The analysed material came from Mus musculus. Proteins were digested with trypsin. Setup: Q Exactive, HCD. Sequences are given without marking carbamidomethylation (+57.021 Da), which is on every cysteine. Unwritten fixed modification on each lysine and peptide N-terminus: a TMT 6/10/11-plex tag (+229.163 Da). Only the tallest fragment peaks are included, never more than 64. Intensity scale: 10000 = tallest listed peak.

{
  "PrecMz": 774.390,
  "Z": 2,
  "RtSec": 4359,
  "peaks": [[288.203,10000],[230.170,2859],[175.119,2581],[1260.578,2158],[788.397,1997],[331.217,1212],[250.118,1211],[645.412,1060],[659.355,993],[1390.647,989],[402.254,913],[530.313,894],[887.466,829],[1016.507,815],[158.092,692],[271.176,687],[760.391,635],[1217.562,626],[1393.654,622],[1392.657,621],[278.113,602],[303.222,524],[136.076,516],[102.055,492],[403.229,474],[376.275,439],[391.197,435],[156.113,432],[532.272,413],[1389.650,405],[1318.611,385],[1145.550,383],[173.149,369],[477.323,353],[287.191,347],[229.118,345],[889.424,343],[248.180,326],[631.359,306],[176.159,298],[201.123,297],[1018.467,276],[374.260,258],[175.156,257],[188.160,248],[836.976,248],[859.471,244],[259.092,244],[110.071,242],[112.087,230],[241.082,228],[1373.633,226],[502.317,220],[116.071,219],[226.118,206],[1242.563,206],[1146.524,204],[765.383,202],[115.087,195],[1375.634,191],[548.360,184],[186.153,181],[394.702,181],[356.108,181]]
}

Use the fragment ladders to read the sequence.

The precursor m/z of 774.390 at charge 2+ translates to a neutral mass of 1546.765 Da.

Starting from water plus a proton (19.018), the y series reads from the C-terminus:
y1 175.119: +156.101 = R
y2 288.203: +113.084 = L/I
y3 403.229: +115.026 = D
y4 532.272: +129.043 = E
y? 889.424: +357.152 = unidentified residues
y? 1018.467: +129.043 = E
y? 1146.524: +128.057 = Q
y? 1217.562: +71.038 = A
The gap from the last y ion to the whole peptide (MH+) is 330.21, which corresponds to T with the terminal +229.16

b fragments, read from the N-terminus, starting with one proton (1.007):
b1 331.217: +330.210 = T with the terminal +229.16
b2 402.254: +71.037 = A
b3 530.313: +128.059 = Q
b4 659.355: +129.042 = E
b5 788.397: +129.042 = E
b6 887.466: +99.069 = V
b7 1016.507: +129.041 = E
b8 1145.550: +129.043 = E
b9 1260.578: +115.028 = D
From the final b ion to the whole peptide (MH+ minus water): 269.18 = a gap consistent with L/I + R

With a calculated mass of 1546.768 Da, TAQEEVEEDLR is the matched peptide. Telling L from I takes more than these masses.

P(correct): 99%
Annotated peaks: Imm-E (102.055); Imm-R-NH3 (112.087); y1-NH3 (158.092); y1 (175.119); EV-CO internal (201.123); EV internal (229.118); whole tag (230.170); EE-H2O internal (241.082); EE internal (259.092); y2-NH3 (271.176); y2 (288.203); a1 (303.222); b1 (331.217); a2 (374.260); b2 (402.254); y3 (403.229); a3 (502.317); b3 (530.313); y4 (532.272); a4 (631.359); b4 (659.355); precursor-H2O²⁺ (765.383); b5 (788.397); a6 (859.471); b6 (887.466); y7 (889.424); b7 (1016.507); y8 (1018.467); b8 (1145.550); y9 (1146.524); y10 (1217.562); b9-H2O (1242.563); b9 (1260.578)